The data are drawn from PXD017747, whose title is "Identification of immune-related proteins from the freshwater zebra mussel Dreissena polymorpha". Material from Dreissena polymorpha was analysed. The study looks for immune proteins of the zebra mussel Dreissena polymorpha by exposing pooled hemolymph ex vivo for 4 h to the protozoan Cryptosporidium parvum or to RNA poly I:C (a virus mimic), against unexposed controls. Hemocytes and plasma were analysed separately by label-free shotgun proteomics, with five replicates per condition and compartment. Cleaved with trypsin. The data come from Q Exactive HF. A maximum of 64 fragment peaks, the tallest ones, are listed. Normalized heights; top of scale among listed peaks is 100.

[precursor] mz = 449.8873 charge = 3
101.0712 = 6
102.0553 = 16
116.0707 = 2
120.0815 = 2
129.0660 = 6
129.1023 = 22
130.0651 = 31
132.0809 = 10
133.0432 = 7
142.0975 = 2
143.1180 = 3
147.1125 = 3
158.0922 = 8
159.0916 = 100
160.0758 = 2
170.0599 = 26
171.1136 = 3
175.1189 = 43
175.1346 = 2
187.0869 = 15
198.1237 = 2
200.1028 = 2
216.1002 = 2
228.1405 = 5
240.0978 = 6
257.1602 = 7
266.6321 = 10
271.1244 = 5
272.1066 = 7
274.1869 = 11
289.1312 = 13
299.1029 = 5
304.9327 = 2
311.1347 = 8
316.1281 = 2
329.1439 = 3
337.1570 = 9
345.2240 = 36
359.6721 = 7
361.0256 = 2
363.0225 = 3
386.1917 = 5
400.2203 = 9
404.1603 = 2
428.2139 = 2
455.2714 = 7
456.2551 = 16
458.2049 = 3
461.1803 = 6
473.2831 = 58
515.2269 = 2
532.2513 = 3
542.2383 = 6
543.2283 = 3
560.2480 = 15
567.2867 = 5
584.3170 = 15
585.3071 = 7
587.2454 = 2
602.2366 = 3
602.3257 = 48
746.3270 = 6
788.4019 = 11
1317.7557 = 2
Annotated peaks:
159.0916 W immonium
473.2831 y4
602.3257 y5
175.1189 y1
345.2240 y3
456.2551 y4-17
102.0553 E immonium
584.3170 y5-18
560.2480 b5
289.1312 b2
274.1869 y2
788.4019 y6
400.2203 int(KN[+0.9840]GV)
311.1347 int(EQA-18)
158.0922 y1-17
272.1066 b2-17
455.2714 y4-18
257.1602 y2-17
133.0432 a1
461.1803 b4
746.3270 b6
542.2383 b5-18
101.0712 Q immonium
386.1917 y6-17^2+
271.1244 b2-18
143.1180 int(AV-28)
458.2049 int(N[+0.9840]GVW)
171.1136 int(AV)
532.2513 a5
329.1439 int(EQA)
428.2139 int(EQAV)
316.1281 int(WE)
200.1028 int(QA)
515.2269 int(WEQA)
404.1603 b3
Best candidate: C[+57.0215]KN[+0.9840]GVWEQAVR - almost certain
Molecular formula: C57H90N18O18S
Theoretical neutral mass: 1346.6401 Da
Precursor error: -0.0 ppm
Matched intensity: 71%
Backbone bonds with an ion: 9 of 10
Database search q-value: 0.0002
From protein: Sushi, von Willebrand factor type A, EGF and pentraxin domain-containing protein 1 (DPMN_153624, A0A9D4J685)
Protein positions: 701-711
Protein's organism: Dreissena polymorpha
Measured neutral mass: 1346.640 Da